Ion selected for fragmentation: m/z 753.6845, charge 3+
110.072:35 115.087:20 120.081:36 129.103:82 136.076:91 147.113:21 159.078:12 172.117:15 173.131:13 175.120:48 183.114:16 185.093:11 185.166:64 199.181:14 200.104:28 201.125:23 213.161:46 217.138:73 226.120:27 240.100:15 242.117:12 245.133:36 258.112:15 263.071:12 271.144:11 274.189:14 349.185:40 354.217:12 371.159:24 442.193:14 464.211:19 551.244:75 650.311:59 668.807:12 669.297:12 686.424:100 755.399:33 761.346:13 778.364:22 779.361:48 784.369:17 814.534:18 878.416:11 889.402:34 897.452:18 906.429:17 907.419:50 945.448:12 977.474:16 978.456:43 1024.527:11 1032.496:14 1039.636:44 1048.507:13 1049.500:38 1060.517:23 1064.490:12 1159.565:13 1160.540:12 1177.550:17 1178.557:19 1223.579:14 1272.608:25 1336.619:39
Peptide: MLSTAYEQSAQAAQQ(+0.98)VSDSSR [0.35]; or MLSTAYEQSAQAAQ(+0.98)QVSDSSR [0.30]; or MLSTAYEQSAQAAQQVSDSSR isolated at M+1 [0.25]
From protein: Laminin subunit beta-3 (LAMB3, Q13751)
Protein's organism: Homo sapiens
Matched peaks, taking the likeliest candidate:
175.120 y1
349.185 y3
464.211 y4
551.244 y5
650.311 y6
779.361 y7
907.419 y8
978.456 y9
1049.500 y10
1177.550 y11
1064.490 y20 2+
245.133 b2
761.346 y7-H2O
889.402 y8-H2O
1160.540 y11-NH3
217.138 a2
136.076 immonium Y
1178.557 y11 isotope

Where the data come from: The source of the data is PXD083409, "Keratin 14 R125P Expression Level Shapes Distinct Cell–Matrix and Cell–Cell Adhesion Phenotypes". Sample origin: Homo sapiens. Cells grown 72 h, crosslinked with DTBP, lysed in RIPA, cell bodies washed off, adhesion complexes scraped, acetone-precipitated, in-gel trypsin digested; nanoLC-MS/MS (UltiMate 3000, Q Exactive HF, 60 min gradient), Mascot/Scaffold spectral counting. Experimental condition: material: integrin adhesion complexes from keratinocytes; time: 72 h culture; extract: DTBP-crosslinked integrin adhesion complex isolation, in-gel trypsin digestion. Proteolytic enzyme: trypsin. Spectrometer: Q Exactive HF.